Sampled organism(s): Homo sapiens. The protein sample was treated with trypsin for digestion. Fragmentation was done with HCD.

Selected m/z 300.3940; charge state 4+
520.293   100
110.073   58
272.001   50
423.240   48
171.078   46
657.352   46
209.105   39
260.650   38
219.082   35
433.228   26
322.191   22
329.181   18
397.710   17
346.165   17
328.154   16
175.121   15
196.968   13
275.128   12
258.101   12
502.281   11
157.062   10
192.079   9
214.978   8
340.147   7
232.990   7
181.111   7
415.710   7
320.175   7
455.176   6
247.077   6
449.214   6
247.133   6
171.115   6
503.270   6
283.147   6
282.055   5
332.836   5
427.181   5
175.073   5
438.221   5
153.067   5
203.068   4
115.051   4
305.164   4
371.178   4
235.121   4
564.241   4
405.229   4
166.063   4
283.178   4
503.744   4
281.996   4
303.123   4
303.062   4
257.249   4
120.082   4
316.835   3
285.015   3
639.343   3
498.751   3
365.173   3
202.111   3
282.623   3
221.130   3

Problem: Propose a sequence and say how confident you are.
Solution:
1) SDMAHHPTFR 99%

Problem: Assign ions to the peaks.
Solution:
m/z 520.293: y4
m/z 110.073: immonium H
m/z 423.240: y3
m/z 657.352: y5
m/z 209.105: int(AH)
m/z 260.650: y4++
m/z 219.082: int(DM-CO)
m/z 433.228: y7++
m/z 322.191: y2
m/z 329.181: y5++
m/z 397.710: y6++
m/z 346.165: int(AHH)
m/z 175.121: y1
m/z 275.128: int(HH)
m/z 502.281: y4-H2O
m/z 340.147: int(MAH)
m/z 181.111: int(AH-CO)
m/z 320.175: y5-H2O++
m/z 455.176: int(DMAH)
m/z 247.077: int(DM)
m/z 247.133: int(HH-CO)
m/z 503.270: y4-NH3
m/z 332.836: y8+++
m/z 175.073: a2
m/z 203.068: b2
m/z 305.164: y2-NH3
m/z 371.178: y9+++
m/z 235.121: int(HP)
m/z 405.229: y3-H2O
m/z 120.082: immonium F
m/z 639.343: y5-H2O
m/z 498.751: y8++